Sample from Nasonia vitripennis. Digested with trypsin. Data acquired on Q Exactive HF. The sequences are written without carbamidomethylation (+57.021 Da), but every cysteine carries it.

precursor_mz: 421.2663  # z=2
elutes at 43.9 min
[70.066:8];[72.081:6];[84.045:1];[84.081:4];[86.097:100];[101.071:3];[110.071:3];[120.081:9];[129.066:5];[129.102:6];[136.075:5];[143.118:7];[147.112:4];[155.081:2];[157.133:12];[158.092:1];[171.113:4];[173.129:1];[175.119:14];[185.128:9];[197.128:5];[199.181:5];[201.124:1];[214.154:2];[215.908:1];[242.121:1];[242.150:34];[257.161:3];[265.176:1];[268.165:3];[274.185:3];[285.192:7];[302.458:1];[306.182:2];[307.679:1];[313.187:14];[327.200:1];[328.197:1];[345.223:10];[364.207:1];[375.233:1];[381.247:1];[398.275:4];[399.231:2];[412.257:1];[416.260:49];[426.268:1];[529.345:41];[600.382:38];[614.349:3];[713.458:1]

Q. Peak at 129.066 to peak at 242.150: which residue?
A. The interval measures 113.084 and matches leucine or isoleucine (L/I), residue mass 113.084.

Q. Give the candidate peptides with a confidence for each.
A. {"AGLAIAAVR": "99%"}

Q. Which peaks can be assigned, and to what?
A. 72.08 is imm V, 86.10 is imm L/I, 101.07 is a2, 129.07 is b2, 143.12 is GL-CO internal, 157.13 is LA-CO internal, 158.09 is y1-NH3, 171.11 is GL internal, 175.12 is y1, 185.13 is LA internal, 214.15 is a3, 242.15 is b3, 257.16 is y2-NH3, 265.18 is y5 2+, 274.19 is y2, 285.19 is a4, 313.19 is b4, 327.20 is AIAA internal, 328.20 is y3-NH3, 345.22 is y3, 398.28 is a5, 399.23 is y4-NH3, 412.26 is precursor-H2O 2+, 416.26 is y4, 426.27 is b5, 529.35 is y5, 600.38 is y6

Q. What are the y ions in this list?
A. y1, y2, y3, y4, y5 and y6.

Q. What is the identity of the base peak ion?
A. The peak at m/z 86.097 is imm L/I: the immonium ion of leucine or isoleucine.

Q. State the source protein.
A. Small ubiquitin-related modifier (100113961, A0A7M7G4Z4), residues 47 to 55.